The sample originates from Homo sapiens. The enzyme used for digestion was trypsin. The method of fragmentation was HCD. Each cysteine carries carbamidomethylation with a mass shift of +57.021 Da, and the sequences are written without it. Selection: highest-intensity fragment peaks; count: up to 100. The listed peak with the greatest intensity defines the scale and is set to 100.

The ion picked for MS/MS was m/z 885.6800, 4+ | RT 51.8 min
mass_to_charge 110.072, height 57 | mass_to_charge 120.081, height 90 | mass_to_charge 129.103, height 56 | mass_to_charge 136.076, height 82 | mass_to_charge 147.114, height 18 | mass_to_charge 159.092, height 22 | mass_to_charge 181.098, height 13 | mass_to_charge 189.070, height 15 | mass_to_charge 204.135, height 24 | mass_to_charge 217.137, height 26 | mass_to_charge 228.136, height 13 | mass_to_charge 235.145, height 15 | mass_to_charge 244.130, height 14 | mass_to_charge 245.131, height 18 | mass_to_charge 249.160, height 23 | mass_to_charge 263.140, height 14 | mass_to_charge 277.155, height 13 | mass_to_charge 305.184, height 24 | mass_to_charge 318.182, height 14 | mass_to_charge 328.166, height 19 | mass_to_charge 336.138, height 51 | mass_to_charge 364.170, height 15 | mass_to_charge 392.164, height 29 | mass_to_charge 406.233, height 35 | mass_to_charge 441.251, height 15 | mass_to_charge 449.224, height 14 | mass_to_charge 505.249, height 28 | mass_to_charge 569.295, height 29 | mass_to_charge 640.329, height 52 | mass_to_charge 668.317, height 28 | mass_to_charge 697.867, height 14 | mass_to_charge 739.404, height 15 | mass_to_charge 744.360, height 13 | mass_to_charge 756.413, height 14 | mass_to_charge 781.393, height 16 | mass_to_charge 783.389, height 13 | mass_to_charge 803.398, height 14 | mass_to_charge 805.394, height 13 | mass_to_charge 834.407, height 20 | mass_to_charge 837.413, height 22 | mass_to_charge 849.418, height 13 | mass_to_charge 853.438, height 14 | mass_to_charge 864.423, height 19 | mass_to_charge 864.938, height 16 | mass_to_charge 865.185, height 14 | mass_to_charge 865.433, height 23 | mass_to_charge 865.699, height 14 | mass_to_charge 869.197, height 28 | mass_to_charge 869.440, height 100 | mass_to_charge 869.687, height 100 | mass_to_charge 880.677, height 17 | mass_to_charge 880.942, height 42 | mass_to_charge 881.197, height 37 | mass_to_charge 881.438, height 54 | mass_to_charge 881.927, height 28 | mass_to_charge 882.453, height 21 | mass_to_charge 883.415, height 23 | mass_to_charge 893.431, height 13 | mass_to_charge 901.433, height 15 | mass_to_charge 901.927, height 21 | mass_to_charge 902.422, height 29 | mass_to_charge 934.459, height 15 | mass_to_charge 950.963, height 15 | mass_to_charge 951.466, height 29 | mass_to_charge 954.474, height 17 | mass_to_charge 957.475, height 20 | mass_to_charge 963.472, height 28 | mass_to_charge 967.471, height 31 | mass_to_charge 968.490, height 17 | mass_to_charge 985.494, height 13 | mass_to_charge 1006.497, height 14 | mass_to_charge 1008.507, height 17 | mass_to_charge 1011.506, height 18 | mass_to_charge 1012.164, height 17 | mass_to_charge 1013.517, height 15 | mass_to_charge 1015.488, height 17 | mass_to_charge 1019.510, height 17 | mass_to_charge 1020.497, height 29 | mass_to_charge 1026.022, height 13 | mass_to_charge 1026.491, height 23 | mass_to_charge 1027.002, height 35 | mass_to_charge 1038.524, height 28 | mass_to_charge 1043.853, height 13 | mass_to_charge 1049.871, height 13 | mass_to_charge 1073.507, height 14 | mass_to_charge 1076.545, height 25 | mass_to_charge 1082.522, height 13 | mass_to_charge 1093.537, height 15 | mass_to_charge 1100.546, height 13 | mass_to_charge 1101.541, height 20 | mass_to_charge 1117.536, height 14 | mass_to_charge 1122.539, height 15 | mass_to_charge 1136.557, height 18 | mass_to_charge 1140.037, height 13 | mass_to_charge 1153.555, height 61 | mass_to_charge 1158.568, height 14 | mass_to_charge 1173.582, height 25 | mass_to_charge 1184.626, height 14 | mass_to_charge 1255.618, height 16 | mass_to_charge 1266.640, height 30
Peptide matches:
1. [Acetyl]-M[Oxidation]GFLYLTFYGHTWQVQDKIDANNVAYTTGK (very strong)
Modifications: acetylation on the N-terminus and oxidation on M1 | Explained intensity: 45% | Organism: Homo sapiens | Measured neutral mass: 3538.691 Da
Matched peaks:
  110.072 imm(H)
  120.081 imm(F)
  129.103 y1-H2O
  136.076 imm(Y)
  147.114 y1
  159.092 imm(W)
  204.135 y2
  305.184 y3
  318.182 internal GFL
  406.233 y4
  569.295 y5
  640.329 y6
  697.867 y13++
  739.404 y7
  783.389 b6
  853.438 y8
  869.687 precursor-CH4SO++++
  881.197 precursor-H2O++++
  881.438 precursor-NH3++++
  902.422 b14++
  934.459 b23+++
  957.475 y25+++
  967.471 y9
  1020.497 y10-H2O
  1026.022 y18++
  1038.524 y10
  1073.507 b17++
  1076.545 y19++
  1117.536 y29+++
  1136.557 y20-NH3++
  1153.555 y11
  1173.582 y21++
  1266.640 y12